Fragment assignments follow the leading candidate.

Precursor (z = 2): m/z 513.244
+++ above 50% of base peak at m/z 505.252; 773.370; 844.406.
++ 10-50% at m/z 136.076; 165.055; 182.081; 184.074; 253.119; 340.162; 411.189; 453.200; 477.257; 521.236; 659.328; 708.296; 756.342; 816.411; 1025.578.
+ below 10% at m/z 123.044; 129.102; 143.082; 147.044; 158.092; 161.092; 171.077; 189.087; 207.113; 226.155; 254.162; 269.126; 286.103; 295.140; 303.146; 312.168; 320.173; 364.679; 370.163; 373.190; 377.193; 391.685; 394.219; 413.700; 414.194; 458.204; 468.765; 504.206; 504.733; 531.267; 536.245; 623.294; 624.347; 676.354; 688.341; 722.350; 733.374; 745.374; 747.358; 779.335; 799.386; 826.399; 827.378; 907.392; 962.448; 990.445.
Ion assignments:
136.076,imm. Y
182.081,y1
253.119,y2
269.126,internal PGN
303.146,b2-NH3
320.173,b2
340.162,internal GQPG
377.193,b3
413.700,b8-H2O 2+
414.194,b8-NH3 2+
477.257,a4
504.206,y5-NH3
504.733,p-NH3 2+
505.252,b4
521.236,y5
659.328,b6
745.374,a7
756.342,b7-NH3
773.370,b7
816.411,a8
826.399,b8-H2O
827.378,b8-NH3
844.406,b8
Potential peptides:
#1 YRGQPGNAY	99%
Elemental formula: C45H64N14O14
Calculated mass: 1024.4726 Da
Share of listed intensity explained: 68%
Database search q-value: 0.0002
From protein: RNA-binding protein 14 (RBM14, Q96PK6)
Organism: Homo sapiens

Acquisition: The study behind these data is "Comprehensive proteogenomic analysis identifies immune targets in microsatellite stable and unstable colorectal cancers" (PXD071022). Sample organism: Homo sapiens. The sample: material: primary tumor tissue (large intestine); clinical group: mucinous adenocarcinoma; extract: HLA class I peptides (W6/32 immunoprecipitation). Digestion: none; peptides measured without protease treatment. Tandem mass spectra were obtained on Orbitrap Ascend.